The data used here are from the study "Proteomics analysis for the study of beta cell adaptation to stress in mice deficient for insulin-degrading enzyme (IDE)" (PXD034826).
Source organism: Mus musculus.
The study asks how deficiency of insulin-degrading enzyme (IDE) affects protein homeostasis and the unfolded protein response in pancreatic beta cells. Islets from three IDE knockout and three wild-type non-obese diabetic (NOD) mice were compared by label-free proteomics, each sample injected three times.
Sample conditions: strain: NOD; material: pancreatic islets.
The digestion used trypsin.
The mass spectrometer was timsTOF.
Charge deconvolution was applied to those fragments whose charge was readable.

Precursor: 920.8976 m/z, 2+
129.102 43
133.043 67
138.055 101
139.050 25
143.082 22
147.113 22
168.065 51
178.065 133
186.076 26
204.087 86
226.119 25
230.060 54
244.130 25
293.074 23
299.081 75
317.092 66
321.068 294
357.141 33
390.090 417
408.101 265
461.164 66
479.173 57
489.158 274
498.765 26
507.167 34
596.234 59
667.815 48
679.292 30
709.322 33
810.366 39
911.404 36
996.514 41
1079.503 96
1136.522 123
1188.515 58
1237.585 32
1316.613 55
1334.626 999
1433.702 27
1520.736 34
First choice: C[+57.0215]C[+57.0215]SVPTGPATTIC[+57.0215]SSDK, probability 0.99
Calculated mass: 1839.7801 Da
Precursor error: +0.3 ppm
Bonds covered: 10 of 16
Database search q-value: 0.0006
Stretches of unproven order: P5-T6, P8-A9, C13-D16
Annotation:
147.113 → y1
596.234 → y5
709.322 → y6
810.366 → y7
911.404 → y8
1079.503 → y10
1136.522 → y11
1334.626 → y13
667.815 → y13++
1433.702 → y14
1520.736 → y15
321.068 → b2
408.101 → b3
507.167 → b4
129.102 → y1-H2O
244.130 → y2-H2O
1316.613 → y13-H2O
390.090 → b3-H2O
489.158 → b4-H2O
133.043 → a1
293.074 → a2
479.173 → a4
226.119 → int GPA